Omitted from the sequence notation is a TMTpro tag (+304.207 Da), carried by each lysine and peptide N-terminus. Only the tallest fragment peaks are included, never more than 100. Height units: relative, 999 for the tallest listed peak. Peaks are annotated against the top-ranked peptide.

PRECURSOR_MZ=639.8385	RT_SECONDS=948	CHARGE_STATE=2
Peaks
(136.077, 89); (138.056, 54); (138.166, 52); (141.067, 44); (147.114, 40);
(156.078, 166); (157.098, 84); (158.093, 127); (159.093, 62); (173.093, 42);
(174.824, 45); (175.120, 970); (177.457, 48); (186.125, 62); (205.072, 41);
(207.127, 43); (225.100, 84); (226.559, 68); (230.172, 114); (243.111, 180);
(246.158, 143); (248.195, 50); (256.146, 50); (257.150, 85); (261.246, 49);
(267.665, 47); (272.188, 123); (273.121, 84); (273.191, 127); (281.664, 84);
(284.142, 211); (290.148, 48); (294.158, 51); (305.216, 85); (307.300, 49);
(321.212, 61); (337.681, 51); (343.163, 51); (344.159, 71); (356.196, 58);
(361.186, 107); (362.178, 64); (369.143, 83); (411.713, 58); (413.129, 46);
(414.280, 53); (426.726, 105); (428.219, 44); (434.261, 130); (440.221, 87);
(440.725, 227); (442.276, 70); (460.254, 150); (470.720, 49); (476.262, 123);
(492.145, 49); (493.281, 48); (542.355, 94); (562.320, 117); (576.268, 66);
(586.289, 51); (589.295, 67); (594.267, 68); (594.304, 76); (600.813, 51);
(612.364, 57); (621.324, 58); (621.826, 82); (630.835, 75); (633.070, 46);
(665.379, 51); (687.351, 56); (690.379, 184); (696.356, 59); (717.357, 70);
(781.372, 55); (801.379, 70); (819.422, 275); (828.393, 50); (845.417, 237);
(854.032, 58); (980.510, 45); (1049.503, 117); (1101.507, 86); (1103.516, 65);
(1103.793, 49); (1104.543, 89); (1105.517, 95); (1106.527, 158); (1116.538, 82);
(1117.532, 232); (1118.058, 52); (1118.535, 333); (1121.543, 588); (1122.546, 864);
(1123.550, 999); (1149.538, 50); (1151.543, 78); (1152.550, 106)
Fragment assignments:
mz,ion
175.120,y1+ +R
290.148,y2+ +D
361.186,y3+ +A
460.254,y4+ +V
589.295,y5+ +E
717.357,y6+ +Q
845.417,y7+ +Q
434.261,b1+ +E
562.320,b2+ +Q
690.379,b3+ +Q
819.422,b4+ +E
158.093,y1-NH3+
273.121,y2-NH3+
344.159,y3-NH3+
828.393,y7-NH3+
630.835,prec-H2O++
428.219,int QEVA
305.216,whole tag
Top hit: EQQEVADR
Probability: 99%
Formula: C46[13C]7H88N14[15N]2O20 | Monoisotopic mass: 1277.6536 Da | Precursor mass error: +6.9 ppm | Share of listed intensity explained: 25% | Organism: Mus musculus | Measured neutral mass: 1277.662 Da

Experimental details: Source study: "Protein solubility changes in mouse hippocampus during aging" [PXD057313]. Material from Mus musculus was analysed. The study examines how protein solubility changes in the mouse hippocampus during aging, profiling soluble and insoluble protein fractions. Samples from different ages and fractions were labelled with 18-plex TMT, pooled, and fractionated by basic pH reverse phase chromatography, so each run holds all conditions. Experimental condition: run type: fraction series; material: hippocampus; fraction: 8. Protein cleavage by trypsin. Mass spectrometer: Orbitrap Exploris 480. Fragmentation method: HCD.